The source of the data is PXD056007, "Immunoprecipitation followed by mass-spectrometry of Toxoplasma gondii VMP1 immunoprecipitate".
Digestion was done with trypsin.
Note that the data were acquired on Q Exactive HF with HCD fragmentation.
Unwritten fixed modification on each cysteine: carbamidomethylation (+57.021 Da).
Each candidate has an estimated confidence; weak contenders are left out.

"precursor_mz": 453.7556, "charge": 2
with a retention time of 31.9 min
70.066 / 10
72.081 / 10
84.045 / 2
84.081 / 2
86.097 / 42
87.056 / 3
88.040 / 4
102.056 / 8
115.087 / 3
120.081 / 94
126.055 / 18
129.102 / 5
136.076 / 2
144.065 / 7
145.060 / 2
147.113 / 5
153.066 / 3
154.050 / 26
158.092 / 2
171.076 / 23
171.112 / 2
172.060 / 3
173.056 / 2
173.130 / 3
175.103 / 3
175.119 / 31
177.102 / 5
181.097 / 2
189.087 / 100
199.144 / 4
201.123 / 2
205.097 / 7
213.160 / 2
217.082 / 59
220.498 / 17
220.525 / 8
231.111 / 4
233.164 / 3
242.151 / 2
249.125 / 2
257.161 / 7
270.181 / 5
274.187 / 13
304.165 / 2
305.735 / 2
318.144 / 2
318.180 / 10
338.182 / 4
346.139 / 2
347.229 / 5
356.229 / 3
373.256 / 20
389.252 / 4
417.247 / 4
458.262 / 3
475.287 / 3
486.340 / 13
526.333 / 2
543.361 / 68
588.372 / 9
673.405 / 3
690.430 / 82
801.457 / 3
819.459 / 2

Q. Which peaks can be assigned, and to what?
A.
175.119	y1 +R
274.187	y2 +V
373.256	y3 +V
486.340	y4 +L
543.361	y5 +G
690.430	y6 +F
217.082	b2 +SE
158.092	y1-NH3
257.161	y2-NH3
356.229	y3-NH3
526.333	y5-NH3
673.405	y6-NH3
801.457	y7-H2O
346.139	b3-H2O
189.087	a2
171.112	internal GL
177.102	internal FG-CO
199.144	internal VV
205.097	internal FG
213.160	internal LV
270.181	internal GLV
318.180	internal FGL
417.247	internal FGLV
72.081	imm. V
84.045	imm. E-H2O
86.097	imm. L/I
102.056	imm. E
120.081	imm. F

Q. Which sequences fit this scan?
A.
1) SEFGLVVR (99%)

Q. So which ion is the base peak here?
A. Identity of m/z 189.087: a2 - the first 2 residues (SE), charge 1+, minus CO.

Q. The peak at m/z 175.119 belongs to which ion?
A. The annotation at m/z 175.119 is y1, which stands for the last residue (R), charge 1+.